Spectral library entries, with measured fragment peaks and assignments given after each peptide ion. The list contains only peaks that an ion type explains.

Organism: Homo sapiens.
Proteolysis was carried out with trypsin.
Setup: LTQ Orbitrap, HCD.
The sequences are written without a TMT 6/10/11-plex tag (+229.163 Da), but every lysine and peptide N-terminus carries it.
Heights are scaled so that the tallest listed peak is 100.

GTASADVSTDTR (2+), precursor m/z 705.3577
112.087(3.3) = Imm-R-17
158.092(8.0) = y1-17
159.076(1.4) = internal AS
171.076(1.9) = internal ST-18
175.119(20.7) = y1
189.087(2.3) = internal ST
217.082(3.2) = internal TD
230.170(17.0) = whole tag
258.157(2.6) = y2-18
259.140(8.4) = y2-17
259.197(2.0) = a1
276.167(100.0) = y2
287.191(5.8) = b1
360.244(4.2) = a2
374.169(1.9) = y3-17
388.240(6.6) = b2
391.193(2.0) = y3
431.281(3.0) = a3
459.277(7.1) = b3
518.314(2.3) = a4
528.297(1.5) = b4-18
546.308(8.3) = b4
579.272(2.8) = y5
589.349(1.9) = a5
617.344(4.6) = b5
678.342(19.1) = y6
696.352(3.1) = precursor-18(2+)
714.362(1.5) = b6-18
732.373(44.5) = b6
803.448(1.3) = a7
831.439(6.8) = b7
864.410(2.5) = y8
900.465(1.9) = b8-18
918.472(4.7) = b8
951.436(2.2) = y9
1022.472(2.9) = y10
1116.541(2.1) = b10-18
1123.530(1.9) = y11
1134.546(13.0) = b10
Posterior probability: 0.99

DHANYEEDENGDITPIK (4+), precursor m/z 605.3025
110.071(14.7) = Imm-H
136.076(19.9) = Imm-Y
172.072(7.0) = internal NG
183.149(20.3) = internal PI-28
211.144(3.1) = internal PI
215.139(6.4) = internal IT
227.066(5.0) = internal ED-18
230.170(43.9) = whole tag
241.632(14.5) = b2(2+)
245.077(9.6) = internal ED
277.151(11.1) = b3(2+)
287.100(5.0) = internal NGD
293.113(6.0) = internal YE
293.710(29.7) = y3(2+)
334.172(58.5) = b4(2+)
344.234(4.6) = y4(2+)
345.197(18.2) = b1
376.276(100.0) = y1
415.704(17.0) = b5(2+)
454.261(6.1) = a2
471.712(6.7) = b6-17(2+)
480.225(27.3) = b6(2+)
482.256(33.1) = b2
489.360(43.0) = y2
525.297(3.9) = a3
536.238(5.4) = b7-17(2+)
544.746(11.6) = b7(2+)
553.294(24.6) = b3
586.413(99.0) = y3
593.254(6.8) = b8-18(2+)
593.752(10.4) = b8-17(2+)
602.259(34.0) = b8(2+)
639.341(4.5) = a4
666.782(8.2) = b9(2+)
667.338(31.9) = b4
687.461(14.2) = y4
802.404(9.2) = a5
830.399(11.8) = b5
959.443(15.5) = b6
1088.484(7.8) = b7
1203.514(7.6) = b8
Posterior probability: 0.99

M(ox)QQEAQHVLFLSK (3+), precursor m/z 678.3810
110.071(100.0) = Imm-H
120.081(6.7) = Imm-F
200.103(2.3) = internal AQ
209.140(7.0) = internal HV-28
213.160(1.9) = internal VL
230.171(39.2) = whole tag
237.135(4.3) = internal HV
376.276(18.8) = y1
377.206(2.2) = b1
441.267(2.6) = b2-64
463.308(23.6) = y2
505.267(3.9) = b2
549.765(8.5) = b7(2+)
569.325(3.8) = b3-64
576.393(19.6) = y3
633.324(2.6) = b3
698.368(10.5) = b4-64
723.461(20.3) = y4
762.368(7.3) = b4
769.405(10.7) = b5-64
833.403(9.8) = b5
836.545(25.8) = y5
897.464(28.7) = b6-64
933.467(3.8) = a6
935.611(5.5) = y6
961.462(24.1) = b6
Posterior probability: 0.99

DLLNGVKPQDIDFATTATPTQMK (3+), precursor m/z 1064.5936
120.081(4.0) = Imm-F
230.171(100.0) = whole tag
327.167(8.7) = internal PTQ
341.146(8.1) = internal PQD
345.198(39.3) = b1
376.276(33.4) = y1
430.285(9.7) = a2
458.281(25.2) = b2
507.317(23.1) = y2
543.372(5.8) = a3
569.259(6.5) = internal PQDID
571.366(19.8) = b3
599.882(39.5) = b7(2+)
618.349(6.0) = y3-17
628.398(5.6) = internal NGVK
635.377(16.9) = y3
685.409(16.9) = b4
712.437(8.0) = b9(2+)
736.425(8.8) = y4
742.430(20.2) = b5
761.442(4.4) = b10-17(2+)
769.952(57.5) = b10(2+)
813.506(8.7) = a6
826.496(6.3) = b11(2+)
833.476(81.5) = y5
841.499(20.5) = b6
875.499(9.2) = b12-17(2+)
884.007(49.6) = b12(2+)
934.525(17.4) = y6
957.542(11.6) = b13(2+)
993.063(11.1) = b14(2+)
1005.561(13.2) = y7
1034.573(7.0) = b15-18(2+)
1085.104(3.9) = b16-18(2+)
1106.609(11.5) = y8
1170.761(3.7) = a7
1198.758(16.5) = b7
1207.654(9.5) = y9
1278.700(3.6) = y10
1279.698(4.2) = y10 M+1
1425.762(7.2) = y11
1538.891(3.6) = b10
1540.792(3.9) = y12
Posterior probability: 0.99